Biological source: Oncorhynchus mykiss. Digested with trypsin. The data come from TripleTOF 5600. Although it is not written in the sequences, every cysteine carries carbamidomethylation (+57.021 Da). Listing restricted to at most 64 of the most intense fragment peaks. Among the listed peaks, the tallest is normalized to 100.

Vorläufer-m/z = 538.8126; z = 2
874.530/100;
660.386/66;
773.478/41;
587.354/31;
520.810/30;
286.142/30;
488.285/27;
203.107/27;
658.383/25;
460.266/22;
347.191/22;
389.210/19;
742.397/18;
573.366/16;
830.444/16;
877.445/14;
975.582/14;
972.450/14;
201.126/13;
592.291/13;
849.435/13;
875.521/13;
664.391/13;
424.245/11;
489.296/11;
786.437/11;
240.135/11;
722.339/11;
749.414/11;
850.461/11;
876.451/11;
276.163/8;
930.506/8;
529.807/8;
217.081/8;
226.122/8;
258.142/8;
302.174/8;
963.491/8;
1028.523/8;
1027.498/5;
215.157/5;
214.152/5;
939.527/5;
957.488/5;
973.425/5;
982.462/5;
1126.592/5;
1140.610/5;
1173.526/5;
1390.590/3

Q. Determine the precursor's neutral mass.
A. Evaluating 2 × (m/z − 1.00728) gives 1075.611 Da.

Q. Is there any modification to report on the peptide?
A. Nope.

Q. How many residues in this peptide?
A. Peptide length = 10 residues.

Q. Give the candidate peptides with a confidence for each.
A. TTTLSLLAEK [99%]

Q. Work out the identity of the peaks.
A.
  874.530 y8
  660.386 y6
  773.478 y7
  286.142 b3-H2O
  488.285 y9++
  347.191 y3
  573.366 y5
  975.582 y9
  930.506 b9
  529.807 prec-H2O++
  258.142 y2-H2O

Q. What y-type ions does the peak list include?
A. y3, y5, y6, y7, y8 and y9.

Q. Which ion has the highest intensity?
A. The peak at m/z 874.530 is assigned to y8, which represents the last 8 residues (TLSLLAEK), charge 1+.

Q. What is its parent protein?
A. alanine transaminase (A0A8C7S3C2), residues 466 to 475; the same sequence is also encoded elsewhere (other genes: 10).